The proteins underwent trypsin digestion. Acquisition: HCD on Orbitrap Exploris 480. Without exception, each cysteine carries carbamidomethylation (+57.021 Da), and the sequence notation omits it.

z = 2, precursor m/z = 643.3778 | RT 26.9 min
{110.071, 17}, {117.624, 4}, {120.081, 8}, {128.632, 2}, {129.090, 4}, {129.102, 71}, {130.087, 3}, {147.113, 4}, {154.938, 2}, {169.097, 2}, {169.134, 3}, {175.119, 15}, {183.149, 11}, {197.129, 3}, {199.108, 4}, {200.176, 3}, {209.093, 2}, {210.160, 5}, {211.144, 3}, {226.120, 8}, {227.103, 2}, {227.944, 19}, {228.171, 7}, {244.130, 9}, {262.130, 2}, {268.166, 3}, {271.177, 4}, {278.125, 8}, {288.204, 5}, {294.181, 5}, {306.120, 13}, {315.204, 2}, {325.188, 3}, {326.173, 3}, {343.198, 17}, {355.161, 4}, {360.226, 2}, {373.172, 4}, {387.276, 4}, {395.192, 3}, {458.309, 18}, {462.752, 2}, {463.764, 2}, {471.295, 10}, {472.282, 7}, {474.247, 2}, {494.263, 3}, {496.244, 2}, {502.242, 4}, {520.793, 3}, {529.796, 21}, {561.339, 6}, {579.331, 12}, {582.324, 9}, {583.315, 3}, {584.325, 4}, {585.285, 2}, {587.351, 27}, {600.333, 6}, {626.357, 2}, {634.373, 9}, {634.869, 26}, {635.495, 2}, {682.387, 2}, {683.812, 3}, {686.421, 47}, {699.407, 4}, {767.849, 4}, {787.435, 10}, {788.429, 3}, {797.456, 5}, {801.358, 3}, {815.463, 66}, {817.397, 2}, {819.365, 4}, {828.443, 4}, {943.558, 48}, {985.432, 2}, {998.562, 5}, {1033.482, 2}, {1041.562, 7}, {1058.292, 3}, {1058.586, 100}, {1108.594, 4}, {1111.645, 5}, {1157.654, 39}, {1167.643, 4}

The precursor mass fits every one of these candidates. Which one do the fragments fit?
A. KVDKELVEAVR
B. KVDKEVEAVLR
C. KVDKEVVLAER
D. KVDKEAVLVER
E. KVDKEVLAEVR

KVDKEVEAVLR (B).

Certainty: 0.99
Annotated peaks: y1 = 175.119; a2 = 200.176; b2-H2O = 210.160; b2-NH3 = 211.144; b2 = 228.171; int. DK = 244.130; y2-NH3 = 271.177; y2 = 288.204; y5++ = 294.181; a3 = 315.204; b3-H2O = 325.188; b3-NH3 = 326.173; b3 = 343.198; int. DKE-H2O = 355.161; int. DKE = 373.172; y3 = 387.276; y4 = 458.309; b4 = 471.295; y8++ = 472.282; y9-H2O++ = 520.793; y9++ = 529.796; y10++ = 579.331; b5-H2O = 582.324; b5-NH3 = 583.315; y5 = 587.351; b5 = 600.333; prec-H2O++ = 634.373; prec-NH3++ = 634.869; y6 = 686.421; b6 = 699.407; y7-H2O = 797.456; y7 = 815.463; b7 = 828.443; y8 = 943.558; b9 = 998.562; y9-NH3 = 1041.562; y9 = 1058.586; b10 = 1111.645; y10 = 1157.654